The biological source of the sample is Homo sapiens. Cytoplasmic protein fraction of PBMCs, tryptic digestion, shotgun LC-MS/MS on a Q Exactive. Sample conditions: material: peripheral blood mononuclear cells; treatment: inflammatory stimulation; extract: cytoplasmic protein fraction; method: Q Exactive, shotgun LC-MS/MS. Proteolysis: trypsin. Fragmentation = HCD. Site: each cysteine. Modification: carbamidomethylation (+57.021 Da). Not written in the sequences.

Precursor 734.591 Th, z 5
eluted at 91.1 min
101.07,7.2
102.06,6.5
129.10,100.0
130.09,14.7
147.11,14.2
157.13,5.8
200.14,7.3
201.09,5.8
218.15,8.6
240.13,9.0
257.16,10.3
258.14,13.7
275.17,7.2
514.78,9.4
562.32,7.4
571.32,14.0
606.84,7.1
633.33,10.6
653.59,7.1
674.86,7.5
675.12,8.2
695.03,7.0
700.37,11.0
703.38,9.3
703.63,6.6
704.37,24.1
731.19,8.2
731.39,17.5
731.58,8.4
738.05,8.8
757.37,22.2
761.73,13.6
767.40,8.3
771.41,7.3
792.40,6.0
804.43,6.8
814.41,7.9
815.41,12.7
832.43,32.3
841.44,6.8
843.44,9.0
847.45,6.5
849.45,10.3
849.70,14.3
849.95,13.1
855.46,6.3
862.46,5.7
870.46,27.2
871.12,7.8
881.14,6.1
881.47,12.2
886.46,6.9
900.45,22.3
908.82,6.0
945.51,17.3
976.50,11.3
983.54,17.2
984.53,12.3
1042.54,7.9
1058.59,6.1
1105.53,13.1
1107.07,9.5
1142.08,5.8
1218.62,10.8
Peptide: KRAQSEAEKLAKERQEAEEAKEALLQASRDQK
Certainty: 98%
Formula: C152H262N50O55
Ions assigned: 101.07: imm. Q | 102.06: imm. E | 129.10: y1-H2O | 130.09: y1-NH3 | 147.11: y1 | 200.14: internal AK | 201.09: internal EA | 257.16: y2-H2O | 258.14: y2-NH3 | 275.17: y2 | 514.78: b9++ | 562.32: b10-H2O++ | 571.32: b5 | 606.84: b11++ | 633.33: y5 | 695.03: b18+++ | 700.37: b6 | 704.37: y6 | 731.19: precursor-NH3^5 | 731.39: precursor-NH3^5 13C | 731.58: precursor-NH3^5 13C2 | 738.05: b19+++ | 761.73: b20+++ | 771.41: b7 | 804.43: b21+++ | 814.41: y7-H2O | 815.41: y7-NH3 | 832.43: y7 | 843.44: y22+++ | 847.45: b22+++ | 849.45: y15-H2O++ | 849.95: y15-NH3++ | 871.12: b23+++ | 881.14: y23+++ | 881.47: y23+++ 13C | 900.45: b8 | 908.82: b24+++ | 945.51: y8 | 1058.59: y9 | 1142.08: b20++